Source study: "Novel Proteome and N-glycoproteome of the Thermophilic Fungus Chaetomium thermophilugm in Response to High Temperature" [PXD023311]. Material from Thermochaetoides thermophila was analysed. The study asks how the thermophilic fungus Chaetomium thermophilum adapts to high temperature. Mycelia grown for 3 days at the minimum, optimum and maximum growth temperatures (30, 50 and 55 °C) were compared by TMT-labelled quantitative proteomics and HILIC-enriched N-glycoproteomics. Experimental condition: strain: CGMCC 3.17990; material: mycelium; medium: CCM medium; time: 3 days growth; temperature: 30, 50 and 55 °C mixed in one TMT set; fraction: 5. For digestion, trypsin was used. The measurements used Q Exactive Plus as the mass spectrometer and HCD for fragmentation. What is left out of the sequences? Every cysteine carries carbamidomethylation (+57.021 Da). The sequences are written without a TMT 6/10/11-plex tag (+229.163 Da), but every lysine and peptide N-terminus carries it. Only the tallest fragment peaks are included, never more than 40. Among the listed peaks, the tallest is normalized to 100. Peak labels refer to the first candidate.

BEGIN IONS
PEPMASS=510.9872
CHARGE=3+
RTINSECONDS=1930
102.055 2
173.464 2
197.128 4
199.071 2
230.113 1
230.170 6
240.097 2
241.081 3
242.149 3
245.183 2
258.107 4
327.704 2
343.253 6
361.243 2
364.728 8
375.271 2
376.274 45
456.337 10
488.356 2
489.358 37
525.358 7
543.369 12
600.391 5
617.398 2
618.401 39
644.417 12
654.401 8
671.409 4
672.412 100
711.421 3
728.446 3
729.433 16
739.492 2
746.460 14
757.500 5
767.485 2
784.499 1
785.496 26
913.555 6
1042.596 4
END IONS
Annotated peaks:
| m/z | ion |
|---|---|
| 376.274 | y1 +K |
| 489.358 | y2 +L |
| 245.183 | y2++ |
| 618.401 | y3 +E |
| 746.460 | y4 +Q |
| 343.253 | b1 +L |
| 456.337 | b2 +L |
| 543.369 | b3 +S |
| 672.412 | b4 +E |
| 785.496 | b5 +I |
| 913.555 | b6 +Q |
| 1042.596 | b7 +E |
| 600.391 | y3-H2O |
| 728.446 | y4-H2O |
| 729.433 | y4-NH3 |
| 364.728 | y4-H2O++ |
| 525.358 | b3-H2O |
| 654.401 | b4-H2O |
| 767.485 | b5-H2O |
| 644.417 | a4 |
| 757.500 | a5 |
| 230.113 | internal QE-CO |
| 240.097 | internal QE-H2O |
| 242.149 | internal IQ |
| 258.107 | internal QE |
| 102.055 | imm(E) |
| 230.170 | whole tag |
Putative peptide: LLSEIQELK (secure)
Modified residues: only the fixed ones
Mass error: -2.4 ppm
Intensity explained: 93%
Cleavages seen: 8 of 8
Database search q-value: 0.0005
Species: Chaetomium thermophilum
Order taken from the database: none